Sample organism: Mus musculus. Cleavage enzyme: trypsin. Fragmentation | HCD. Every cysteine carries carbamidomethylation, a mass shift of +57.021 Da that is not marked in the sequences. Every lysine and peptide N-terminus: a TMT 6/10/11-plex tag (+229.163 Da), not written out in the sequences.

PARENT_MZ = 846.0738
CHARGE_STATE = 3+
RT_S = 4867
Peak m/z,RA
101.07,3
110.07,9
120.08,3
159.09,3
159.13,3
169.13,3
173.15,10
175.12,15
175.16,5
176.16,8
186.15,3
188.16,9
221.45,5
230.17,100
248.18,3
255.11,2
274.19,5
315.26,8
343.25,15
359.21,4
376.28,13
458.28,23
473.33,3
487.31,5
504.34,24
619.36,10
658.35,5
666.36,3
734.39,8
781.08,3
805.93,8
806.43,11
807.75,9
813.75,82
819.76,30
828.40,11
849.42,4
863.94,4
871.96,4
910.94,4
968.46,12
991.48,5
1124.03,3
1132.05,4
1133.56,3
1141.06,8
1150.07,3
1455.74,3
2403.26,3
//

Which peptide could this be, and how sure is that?
LDGES[+79.9663]DKEQFDDDQK (prob. 0.99)

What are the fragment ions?
101.07 imm Q, 120.08 imm F, 230.17 whole tag, 315.26 a1, 343.25 b1, 376.28 y1, 458.28 b2, 487.31 a3, 504.34 y2, 619.36 y3, 734.39 y4, 805.93 y9++, 806.43 y9++ isotope, 828.40 b6-H3PO4, 849.42 y5

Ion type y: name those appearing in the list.
y1, y2, y3, y4, y5 and y9.

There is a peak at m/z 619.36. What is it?
The signal at m/z 619.36 corresponds to y3, namely the last 3 residues (DQK), charge 1+.

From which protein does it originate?
Calmodulin-regulated spectrin-associated protein 2 (Camsap2, Q8C1B1), residues 1116 to 1130.

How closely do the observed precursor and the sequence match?
The theoretical m/z is 846.0735, which gives an error of +0.4 ppm.